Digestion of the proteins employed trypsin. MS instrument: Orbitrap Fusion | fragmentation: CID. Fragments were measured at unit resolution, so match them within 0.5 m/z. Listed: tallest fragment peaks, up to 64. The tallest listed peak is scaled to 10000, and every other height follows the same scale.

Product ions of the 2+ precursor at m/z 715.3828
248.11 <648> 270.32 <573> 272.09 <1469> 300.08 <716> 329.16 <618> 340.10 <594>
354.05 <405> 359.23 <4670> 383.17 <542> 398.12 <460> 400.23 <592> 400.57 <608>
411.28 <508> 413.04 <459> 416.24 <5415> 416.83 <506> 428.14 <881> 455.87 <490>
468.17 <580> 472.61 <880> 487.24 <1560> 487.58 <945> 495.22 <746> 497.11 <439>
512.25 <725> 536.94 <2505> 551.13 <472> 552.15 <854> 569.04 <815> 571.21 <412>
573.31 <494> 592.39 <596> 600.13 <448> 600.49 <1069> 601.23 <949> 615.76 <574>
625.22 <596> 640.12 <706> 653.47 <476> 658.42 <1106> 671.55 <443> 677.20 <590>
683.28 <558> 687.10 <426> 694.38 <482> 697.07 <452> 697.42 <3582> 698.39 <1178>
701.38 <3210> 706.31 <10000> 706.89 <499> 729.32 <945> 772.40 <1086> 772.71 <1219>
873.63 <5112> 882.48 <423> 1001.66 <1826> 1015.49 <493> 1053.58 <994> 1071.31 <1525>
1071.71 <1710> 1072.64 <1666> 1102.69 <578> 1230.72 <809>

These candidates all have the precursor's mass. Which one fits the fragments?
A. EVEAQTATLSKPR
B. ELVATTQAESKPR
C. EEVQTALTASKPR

Best fit: A

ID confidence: 0.99
Peak identities:
272.09	y2
400.23	y3
487.24	y4
600.49	y5
701.38	y6
772.71	y7
873.63	y8
1001.66	y9
536.94	y10++
601.23	y11++
658.42	b6
729.32	b7
340.10	b3-H2O
411.28	b4-H2O
706.31	p-H2O++